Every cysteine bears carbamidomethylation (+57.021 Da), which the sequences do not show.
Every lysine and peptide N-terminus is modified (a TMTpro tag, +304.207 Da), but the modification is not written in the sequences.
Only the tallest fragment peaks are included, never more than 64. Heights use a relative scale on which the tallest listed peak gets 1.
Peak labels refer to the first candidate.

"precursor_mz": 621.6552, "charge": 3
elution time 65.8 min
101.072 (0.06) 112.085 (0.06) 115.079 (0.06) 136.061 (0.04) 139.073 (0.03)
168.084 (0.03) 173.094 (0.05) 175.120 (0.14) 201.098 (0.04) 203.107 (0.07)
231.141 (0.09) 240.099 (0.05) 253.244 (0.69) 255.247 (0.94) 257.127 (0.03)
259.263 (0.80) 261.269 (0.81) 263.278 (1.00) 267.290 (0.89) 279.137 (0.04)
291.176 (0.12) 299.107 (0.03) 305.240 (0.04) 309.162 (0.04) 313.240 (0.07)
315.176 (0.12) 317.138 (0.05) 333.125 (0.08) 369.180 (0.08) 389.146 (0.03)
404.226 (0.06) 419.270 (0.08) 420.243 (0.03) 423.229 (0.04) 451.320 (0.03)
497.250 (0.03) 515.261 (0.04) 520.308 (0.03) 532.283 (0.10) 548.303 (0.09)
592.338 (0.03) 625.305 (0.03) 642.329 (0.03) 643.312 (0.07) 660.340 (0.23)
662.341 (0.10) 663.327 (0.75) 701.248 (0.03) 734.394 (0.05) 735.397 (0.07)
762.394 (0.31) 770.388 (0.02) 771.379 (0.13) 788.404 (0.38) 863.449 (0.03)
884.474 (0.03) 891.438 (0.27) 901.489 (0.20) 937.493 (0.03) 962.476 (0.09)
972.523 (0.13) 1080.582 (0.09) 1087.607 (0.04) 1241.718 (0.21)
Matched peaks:
175.120,y1 +R
404.226,y3 +QT
532.283,y4 +Q
660.340,y5 +Q
788.404,y6 +Q
901.489,y7 +L
972.523,y8 +A
548.303,b2 +NE
663.327,b3 +D
762.394,b4 +V
891.438,b5 +E
962.476,b6 +A
515.261,y4-17
642.329,y5-18
643.312,y5-17
770.388,y6-18
771.379,y6-17
884.474,y7-17
520.308,a2
863.449,a5
101.072,Q immonium
Suggested sequence: NEDVEALQQQQTR
Certainty: 99%
Close rivals: none
Modifications: only the fixed ones
Molecular formula: C70[13C]7H128N22[15N]2O29
Theoretical neutral mass: 1861.9455 Da
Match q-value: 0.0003
Observed mass: 1861.944 Da

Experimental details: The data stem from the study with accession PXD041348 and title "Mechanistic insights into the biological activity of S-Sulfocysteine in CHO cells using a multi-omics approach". Sample source (organism): Cricetulus griseus. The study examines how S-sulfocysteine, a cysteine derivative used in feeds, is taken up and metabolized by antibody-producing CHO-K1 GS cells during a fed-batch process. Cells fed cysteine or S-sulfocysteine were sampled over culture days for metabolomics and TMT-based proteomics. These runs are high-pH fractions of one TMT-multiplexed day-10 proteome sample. Sample details: run type: fraction series; strain: CHO-K1 GS; material: cells; extract: tryptic peptides, high pH reversed-phase fraction; fraction: fraction 1. Cleaved with trypsin. Mass spectrometer used: timsTOF Pro.